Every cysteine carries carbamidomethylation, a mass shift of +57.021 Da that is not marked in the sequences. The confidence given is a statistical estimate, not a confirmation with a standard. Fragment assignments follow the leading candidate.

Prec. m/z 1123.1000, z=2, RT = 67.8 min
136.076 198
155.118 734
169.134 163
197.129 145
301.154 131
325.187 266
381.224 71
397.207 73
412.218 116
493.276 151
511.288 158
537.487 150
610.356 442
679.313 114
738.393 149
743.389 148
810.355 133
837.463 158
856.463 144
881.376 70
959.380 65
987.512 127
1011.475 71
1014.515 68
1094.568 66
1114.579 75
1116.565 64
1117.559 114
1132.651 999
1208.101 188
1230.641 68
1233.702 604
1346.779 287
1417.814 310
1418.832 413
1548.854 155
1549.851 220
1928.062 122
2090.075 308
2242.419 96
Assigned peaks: 136.076 [imm(Y)]; 169.134 [int(PV-CO)]; 197.129 [int(PV)]; 301.154 [b2-H2O]; 679.313 [b5-H2O]; 738.393 [y5]; 810.355 [b6-H2O]; 837.463 [y6]; 881.376 [b7-H2O]; 1114.579 [p-NH3²⁺]; 1132.651 [y9]; 1233.702 [y10]; 1346.779 [y11]; 1417.814 [y12]; 1548.854 [y13]; 1549.851 [y13 iso1]; 2090.075 [y17]
Assignment: [Acetyl]-IYSYQMALTPVVVTLWYR
How sure: 90%
Modified residues: acetylation on the N-terminus
Protein: Cyclin-dependent kinase 4 (CDK4, P11802)

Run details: Source organism: Homo sapiens. Proteins were subjected to digestion with trypsin. Peptide fragmentation: HCD.